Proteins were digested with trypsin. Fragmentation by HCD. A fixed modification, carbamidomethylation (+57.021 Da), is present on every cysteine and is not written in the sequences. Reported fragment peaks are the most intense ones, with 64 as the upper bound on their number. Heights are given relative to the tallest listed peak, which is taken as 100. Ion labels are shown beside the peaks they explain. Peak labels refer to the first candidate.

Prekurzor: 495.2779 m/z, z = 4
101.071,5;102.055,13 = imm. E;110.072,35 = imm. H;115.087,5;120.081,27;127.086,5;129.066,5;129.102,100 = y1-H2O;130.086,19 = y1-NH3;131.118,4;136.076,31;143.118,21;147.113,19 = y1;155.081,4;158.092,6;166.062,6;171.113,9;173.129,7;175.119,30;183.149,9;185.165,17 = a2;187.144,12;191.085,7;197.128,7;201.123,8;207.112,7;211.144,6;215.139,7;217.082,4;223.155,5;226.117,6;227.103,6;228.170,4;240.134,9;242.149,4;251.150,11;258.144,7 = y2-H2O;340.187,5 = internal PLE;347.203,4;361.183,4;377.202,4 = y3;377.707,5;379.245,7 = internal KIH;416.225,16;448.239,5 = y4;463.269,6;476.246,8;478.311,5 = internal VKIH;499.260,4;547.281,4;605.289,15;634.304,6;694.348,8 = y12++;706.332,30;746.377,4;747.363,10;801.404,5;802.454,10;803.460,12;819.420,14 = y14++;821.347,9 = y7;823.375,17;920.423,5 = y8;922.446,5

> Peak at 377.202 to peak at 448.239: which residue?
Subtraction gives 71.037, which matches the residue mass of alanine (A) (71.037).

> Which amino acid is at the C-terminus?
It is lysine (K).

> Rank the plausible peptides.
IVKIHPLEKVDEEATEK
Probability correct: 0.99

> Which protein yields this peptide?
Tyrosine-protein kinase BAZ1B (BAZ1B, Q9UIG0), residues 134 to 150.